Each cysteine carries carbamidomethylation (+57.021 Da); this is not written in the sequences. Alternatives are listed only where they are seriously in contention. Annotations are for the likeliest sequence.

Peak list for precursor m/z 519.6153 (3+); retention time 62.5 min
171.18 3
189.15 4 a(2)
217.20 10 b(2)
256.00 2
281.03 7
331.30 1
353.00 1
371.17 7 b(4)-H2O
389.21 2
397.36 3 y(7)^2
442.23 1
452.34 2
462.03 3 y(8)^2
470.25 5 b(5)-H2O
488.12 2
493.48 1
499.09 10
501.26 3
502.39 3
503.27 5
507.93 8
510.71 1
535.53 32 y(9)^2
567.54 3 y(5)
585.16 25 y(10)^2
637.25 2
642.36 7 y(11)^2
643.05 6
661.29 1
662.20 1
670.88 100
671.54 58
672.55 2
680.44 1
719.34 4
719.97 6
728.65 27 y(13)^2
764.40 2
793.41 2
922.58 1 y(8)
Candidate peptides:
* TDGDVFELLHVLAK 99%
Modifications: none
Precursor mass error: -0.3 ppm
Explained intensity: 35%
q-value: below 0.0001
Measured neutral mass: 1555.824 Da
Residues the ladder does not order: H10-K14

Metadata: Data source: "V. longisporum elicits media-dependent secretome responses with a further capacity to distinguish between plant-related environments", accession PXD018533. The analysed material came from Verticillium longisporum. Experimental condition: strain: Vl43; material: culture supernatant (exoproteome); medium: simulated xylem medium; time: 4 days in test medium after 4 days pre-culture. The sample was digested using trypsin. Tandem mass spectra were obtained on LTQ Orbitrap Velos by means of CID fragmentation. Fragments were measured at unit resolution, so match them within 0.5 m/z.